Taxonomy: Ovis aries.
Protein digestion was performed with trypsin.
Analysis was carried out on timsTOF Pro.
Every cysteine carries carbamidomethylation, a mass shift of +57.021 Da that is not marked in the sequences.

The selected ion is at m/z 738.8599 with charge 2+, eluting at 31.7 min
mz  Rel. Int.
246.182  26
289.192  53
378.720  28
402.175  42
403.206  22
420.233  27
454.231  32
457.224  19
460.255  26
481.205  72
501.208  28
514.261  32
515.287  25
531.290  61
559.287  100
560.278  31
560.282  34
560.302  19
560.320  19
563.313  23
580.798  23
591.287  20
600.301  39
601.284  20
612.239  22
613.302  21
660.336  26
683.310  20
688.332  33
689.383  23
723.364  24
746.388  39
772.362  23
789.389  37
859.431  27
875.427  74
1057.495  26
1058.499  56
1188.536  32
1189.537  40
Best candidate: unknown